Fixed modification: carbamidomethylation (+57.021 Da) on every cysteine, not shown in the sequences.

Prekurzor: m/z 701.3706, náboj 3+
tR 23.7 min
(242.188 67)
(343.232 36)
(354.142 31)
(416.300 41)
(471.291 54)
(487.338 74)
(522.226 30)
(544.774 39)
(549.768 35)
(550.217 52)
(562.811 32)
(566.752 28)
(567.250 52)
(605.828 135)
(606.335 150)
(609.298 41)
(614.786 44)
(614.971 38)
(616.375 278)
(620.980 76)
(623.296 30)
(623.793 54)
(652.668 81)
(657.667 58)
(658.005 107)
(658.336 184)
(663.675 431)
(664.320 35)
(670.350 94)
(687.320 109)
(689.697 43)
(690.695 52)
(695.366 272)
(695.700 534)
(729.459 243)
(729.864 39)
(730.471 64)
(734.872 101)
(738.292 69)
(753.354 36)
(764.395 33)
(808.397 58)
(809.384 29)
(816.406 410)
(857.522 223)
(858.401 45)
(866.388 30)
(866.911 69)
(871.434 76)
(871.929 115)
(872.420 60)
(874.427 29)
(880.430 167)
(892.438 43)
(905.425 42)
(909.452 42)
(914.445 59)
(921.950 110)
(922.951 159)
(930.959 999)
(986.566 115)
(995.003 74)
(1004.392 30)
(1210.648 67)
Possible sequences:
* LKTQYEESHEQIEALRK: tentative
* IKTQYEESHEQIEALRK: tentative
The I/L forms fit the peaks equally well.
Neutral mass: 2101.090 Da
Interpreted peaks, taking the likeliest candidate: 930.959 [y15 2+], 695.700 [p-NH3 3+], 663.675 [y16 3+], 816.406 [y13 2+], 616.375 [y5], 695.366 [p-H2O 3+], 729.459 [y6], 857.522 [y7], 880.430 [y14 2+], 606.335 [y10 2+ 13C], 605.828 [y10 2+], 871.929 [y14-NH3 2+], 986.566 [y8], 921.950 [y15-H2O 2+], 687.320 [b11 2+], 734.872 [y12 2+], 670.350 [y11 2+], 871.434 [y14-H2O 2+], 995.003 [y16 2+], 487.338 [y4], 1210.648 [y10], 242.188 [b2], 808.397 [b13 2+], 471.291 [b4], 550.217 [QYEE internal], 614.786 [b10-NH3 2+], 892.438 [b7], 416.300 [y3], 343.232 [b3], 549.768 [b9-H2O 2+], 354.142 [ESH internal], 623.296 [b10 2+], 874.427 [b7-H2O]

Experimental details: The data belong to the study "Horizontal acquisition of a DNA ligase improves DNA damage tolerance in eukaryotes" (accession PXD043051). Sample species: Adineta vaga. Experimental condition: material: whole animal soluble protein extract. The enzyme used for digestion was trypsin. These spectra were measured on timsTOF Pro.